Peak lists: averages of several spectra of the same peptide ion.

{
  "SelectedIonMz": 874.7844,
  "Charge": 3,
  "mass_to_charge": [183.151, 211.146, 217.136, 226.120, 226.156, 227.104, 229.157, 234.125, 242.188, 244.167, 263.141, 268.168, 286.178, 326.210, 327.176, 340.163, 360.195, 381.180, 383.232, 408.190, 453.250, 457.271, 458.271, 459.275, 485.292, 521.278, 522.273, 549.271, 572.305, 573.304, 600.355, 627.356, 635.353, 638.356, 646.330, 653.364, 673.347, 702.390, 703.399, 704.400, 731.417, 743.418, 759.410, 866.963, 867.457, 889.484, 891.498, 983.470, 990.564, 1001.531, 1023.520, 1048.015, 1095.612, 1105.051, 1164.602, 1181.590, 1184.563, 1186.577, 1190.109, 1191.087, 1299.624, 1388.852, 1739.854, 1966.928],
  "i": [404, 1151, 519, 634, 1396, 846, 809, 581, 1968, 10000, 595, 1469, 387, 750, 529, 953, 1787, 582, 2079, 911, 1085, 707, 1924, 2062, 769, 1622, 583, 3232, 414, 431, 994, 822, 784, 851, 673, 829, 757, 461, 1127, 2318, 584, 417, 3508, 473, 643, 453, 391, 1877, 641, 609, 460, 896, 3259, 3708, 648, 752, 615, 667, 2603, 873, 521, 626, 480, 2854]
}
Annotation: 244.167 y2, 673.347 y6, 1001.531 y9, 1164.602 y10, 1105.051 y20^2, 286.178 b3, 360.195 b7^2, 1190.109 b22^2, 226.156 y2-H2O, 1048.015 y19-NH3^2, 268.168 b3-H2O, 1181.590 b22-NH3^2
Candidate sequences: {"ATLKPEGQAALDQLYSQLSNLDPK plus a sodium ion in place of a proton (+21.982 Da), site not determined": "highly likely, 90%"}
Species: Escherichia coli

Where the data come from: The sample is from Escherichia coli. Precursor fragmentation: HCD.